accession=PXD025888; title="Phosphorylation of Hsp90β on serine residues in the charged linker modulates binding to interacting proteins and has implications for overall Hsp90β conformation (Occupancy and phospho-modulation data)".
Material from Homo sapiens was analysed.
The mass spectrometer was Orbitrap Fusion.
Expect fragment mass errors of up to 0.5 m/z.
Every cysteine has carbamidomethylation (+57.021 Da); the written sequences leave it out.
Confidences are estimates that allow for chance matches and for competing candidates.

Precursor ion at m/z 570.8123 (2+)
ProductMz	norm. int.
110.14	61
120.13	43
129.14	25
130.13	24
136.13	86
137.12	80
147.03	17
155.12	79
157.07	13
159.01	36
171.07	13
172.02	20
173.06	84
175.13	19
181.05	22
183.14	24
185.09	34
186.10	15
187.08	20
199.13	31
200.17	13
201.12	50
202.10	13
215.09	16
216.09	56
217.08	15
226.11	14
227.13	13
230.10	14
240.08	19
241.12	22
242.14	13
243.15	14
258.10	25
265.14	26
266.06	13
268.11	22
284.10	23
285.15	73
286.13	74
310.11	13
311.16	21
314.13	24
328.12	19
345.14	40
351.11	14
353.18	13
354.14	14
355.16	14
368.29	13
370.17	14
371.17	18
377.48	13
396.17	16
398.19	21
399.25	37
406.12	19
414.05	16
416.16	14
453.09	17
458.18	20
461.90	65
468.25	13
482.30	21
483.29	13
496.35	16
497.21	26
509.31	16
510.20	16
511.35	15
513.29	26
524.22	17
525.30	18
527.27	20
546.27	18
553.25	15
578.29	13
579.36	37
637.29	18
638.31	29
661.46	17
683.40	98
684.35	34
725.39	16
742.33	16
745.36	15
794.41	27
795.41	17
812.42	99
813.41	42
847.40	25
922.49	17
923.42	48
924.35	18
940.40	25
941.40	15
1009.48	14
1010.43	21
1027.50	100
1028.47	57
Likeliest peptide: ISQEIGNLMK[Label:13C(6)15N(2)]
Confidence in the match: 0.99
Intensity explained: 36% | Cleavages seen: 8 of 9 | From protein: Prolyl 3-hydroxylase 1 (P3H1, Q32P28) | Location: 417-426
Labelled peaks:
155.12	y1
173.06	a2
183.14	b2-H2O
201.12	b2
268.11	y2-H2O
286.13	y2
311.16	b3-H2O
399.25	y3
458.18	b4
513.29	y4
553.25	b5-H2O or y5-NH3
683.40	y6
684.35	y6 isotope
742.33	b7
794.41	y7-H2O
812.42	y7
813.41	y7 isotope
922.49	y8-H2O
940.40	y8
941.40	y8 isotope
1009.48	y9-H2O
1027.50	y9
1028.47	y9 isotope